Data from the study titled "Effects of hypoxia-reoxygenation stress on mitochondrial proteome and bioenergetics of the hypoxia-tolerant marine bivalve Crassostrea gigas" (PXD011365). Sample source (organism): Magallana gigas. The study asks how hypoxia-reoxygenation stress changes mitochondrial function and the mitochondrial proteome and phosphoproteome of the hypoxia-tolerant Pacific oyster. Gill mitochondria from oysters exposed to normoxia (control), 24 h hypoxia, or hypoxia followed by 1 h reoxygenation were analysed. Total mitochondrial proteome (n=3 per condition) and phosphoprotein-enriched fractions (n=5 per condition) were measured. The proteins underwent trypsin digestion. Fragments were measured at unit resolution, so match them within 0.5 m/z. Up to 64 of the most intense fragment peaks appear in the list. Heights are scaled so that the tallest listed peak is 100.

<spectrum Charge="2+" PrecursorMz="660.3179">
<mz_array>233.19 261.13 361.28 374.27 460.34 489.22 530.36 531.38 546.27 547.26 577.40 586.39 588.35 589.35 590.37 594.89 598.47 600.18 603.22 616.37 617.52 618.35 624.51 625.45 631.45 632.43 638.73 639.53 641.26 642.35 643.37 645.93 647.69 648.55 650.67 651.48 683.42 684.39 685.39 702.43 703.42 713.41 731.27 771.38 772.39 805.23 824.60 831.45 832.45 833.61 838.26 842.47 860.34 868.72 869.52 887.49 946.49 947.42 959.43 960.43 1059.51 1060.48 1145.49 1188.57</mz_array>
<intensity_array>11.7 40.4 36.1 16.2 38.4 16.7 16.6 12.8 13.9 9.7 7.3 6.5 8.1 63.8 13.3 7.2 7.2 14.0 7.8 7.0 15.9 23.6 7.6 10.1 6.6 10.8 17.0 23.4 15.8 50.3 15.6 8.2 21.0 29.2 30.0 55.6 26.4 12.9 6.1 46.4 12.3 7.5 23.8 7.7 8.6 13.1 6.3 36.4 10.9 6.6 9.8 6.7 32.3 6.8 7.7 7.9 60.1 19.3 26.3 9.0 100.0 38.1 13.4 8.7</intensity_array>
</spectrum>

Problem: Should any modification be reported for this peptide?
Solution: No reportable modification.

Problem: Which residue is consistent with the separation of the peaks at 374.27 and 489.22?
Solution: gap=114.95; residue=aspartate (D); residue mass=115.03

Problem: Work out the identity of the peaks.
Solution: {"361.28": "y2 +WR", "460.34": "y3 +V", "589.35": "y4 +E", "702.43": "y5 +L", "831.45": "y6 +E", "946.49": "y7 +D", "1059.51": "y8 +L", "530.36": "y8 2+", "1188.57": "y9 +E", "594.89": "y9 2+", "261.13": "b2 +ME", "374.27": "b3 +L", "489.22": "b4 +D", "618.35": "b5 +E", "731.27": "b6 +L", "860.34": "b7 +E", "959.43": "b8 +V", "1145.49": "b9 +W", "600.18": "b5-H2O", "713.41": "b6-H2O", "842.47": "b7-H2O", "233.19": "a2", "651.48": "prec-H2O 2+", "590.37": "y4 isotope", "703.42": "y5 isotope", "832.45": "y6 isotope", "947.42": "y7 isotope", "960.43": "b8 isotope", "1060.48": "y8 isotope"}

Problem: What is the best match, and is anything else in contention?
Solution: MELDELEVWR
Confidence: 99%

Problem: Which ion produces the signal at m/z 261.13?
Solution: m/z 261.13, ion b2, the first 2 residues (ME), charge 1+.

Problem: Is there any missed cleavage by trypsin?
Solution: Missed sites: 0.